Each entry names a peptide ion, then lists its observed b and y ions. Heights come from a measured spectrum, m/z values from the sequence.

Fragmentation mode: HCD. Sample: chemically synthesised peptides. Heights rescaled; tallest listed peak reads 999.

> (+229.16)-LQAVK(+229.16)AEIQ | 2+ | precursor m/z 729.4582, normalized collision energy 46
1) 147.076; I=100 = y(1)
2) 260.160; I=20 = y(2)
3) 343.254; I=629 = b(1)
4) 471.313; I=959 = b(2)
5) 499.842; I=210 = b(5)++
6) 535.360; I=130 = b(6)++
7) 542.350; I=999 = b(3)
8) 558.335; I=150 = y(8)++
9) 599.882; I=250 = b(7)++
10) 641.418; I=569 = b(4)
11) 656.424; I=150 = b(8)++
12) 817.498; I=140 = y(5)
13) 916.567; I=80 = y(6)
14) 987.604; I=60 = y(7)
15) 998.676; I=20 = b(5)

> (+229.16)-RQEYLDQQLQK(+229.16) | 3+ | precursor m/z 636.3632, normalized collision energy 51
1) 193.639; I=89 = b(1)++
2) 257.669; I=166 = b(2)++
3) 322.190; I=999 = b(3)++
4) 376.276; I=833 = y(1)
5) 386.271; I=422 = b(1)
6) 403.722; I=155 = b(4)++
7) 460.264; I=111 = b(5)++
8) 504.334; I=511 = y(2)
9) 514.330; I=78 = b(2)
10) 517.777; I=511 = b(6)++
11) 617.418; I=144 = y(3)
12) 643.372; I=322 = b(3)
13) 761.409; I=244 = y(10)++
14) 806.436; I=200 = b(4)
15) 919.520; I=89 = b(5)
16) 1034.547; I=366 = b(6)

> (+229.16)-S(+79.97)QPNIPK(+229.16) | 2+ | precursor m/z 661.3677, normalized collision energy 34
1) 376.276; I=90 = y(1)
2) 397.169; I=210 = b(1)
3) 399.258; I=90 = y(5)++
4) 473.328; I=999 = y(2)
5) 525.227; I=50 = b(2)
6) 586.413; I=60 = y(3)
7) 700.456; I=30 = y(4)
8) 736.323; I=40 = b(4)
9) 797.508; I=350 = y(5)
10) 849.407; I=80 = b(5)
11) 925.567; I=40 = y(6)

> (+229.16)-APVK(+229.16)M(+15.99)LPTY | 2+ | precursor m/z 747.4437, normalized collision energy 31
1) 283.129; I=70 = y(2)
2) 301.207; I=839 = b(1)
3) 380.182; I=450 = y(3)
4) 398.260; I=30 = b(2)
5) 427.797; I=150 = b(4)++
6) 493.266; I=50 = y(4)
7) 497.328; I=90 = b(3)
8) 501.315; I=330 = b(5)++
9) 557.857; I=999 = b(6)++
10) 597.344; I=170 = y(8)++
11) 606.383; I=70 = b(7)++
12) 656.907; I=370 = b(8)++
13) 854.586; I=90 = b(4)
14) 997.559; I=60 = y(6)
15) 1001.622; I=90 = b(5)
16) 1114.706; I=190 = b(6)
17) 1193.680; I=430 = y(8)

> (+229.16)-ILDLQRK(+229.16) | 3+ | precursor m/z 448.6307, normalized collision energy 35
1) 266.692; I=30 = y(2)++
2) 330.721; I=20 = y(3)++
3) 343.254; I=160 = b(1)
4) 376.276; I=210 = y(1)
5) 387.263; I=999 = y(4)++
6) 444.777; I=20 = y(5)++
7) 456.338; I=90 = b(2)
8) 484.808; I=30 = b(6)++
9) 501.319; I=70 = y(6)++
10) 571.365; I=559 = b(3)
11) 684.449; I=60 = b(4)
12) 812.508; I=20 = b(5)
13) 1001.630; I=10 = y(6)

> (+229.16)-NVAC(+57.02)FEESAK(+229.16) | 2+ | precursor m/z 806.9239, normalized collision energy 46
1) 344.213; I=999 = b(1)
2) 376.276; I=170 = y(1)
3) 443.282; I=360 = b(2)
4) 447.313; I=80 = y(2)
5) 514.319; I=230 = b(3)
6) 534.345; I=90 = y(3)
7) 663.387; I=40 = y(4)
8) 674.349; I=130 = b(4)
9) 792.430; I=20 = y(5)
10) 821.418; I=30 = b(5)
11) 939.498; I=10 = y(6)
12) 950.460; I=40 = b(6)
13) 1079.503; I=10 = b(7)

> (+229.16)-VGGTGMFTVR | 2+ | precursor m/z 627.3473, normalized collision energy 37
1) 175.119; I=999 = y(1)
2) 274.187; I=110 = y(2)
3) 329.239; I=430 = b(1)
4) 375.235; I=70 = y(3)
5) 386.260; I=110 = b(2)
6) 443.282; I=60 = b(3)
7) 522.303; I=40 = y(4)
8) 544.329; I=100 = b(4)
9) 601.351; I=619 = b(5)
10) 653.344; I=30 = y(5)
11) 710.365; I=80 = y(6)
12) 732.391; I=909 = b(6)
13) 811.413; I=50 = y(7)
14) 868.435; I=130 = y(8)
15) 879.460; I=490 = b(7)
16) 925.456; I=969 = y(9)
17) 980.507; I=430 = b(8)
18) 1079.576; I=230 = b(9)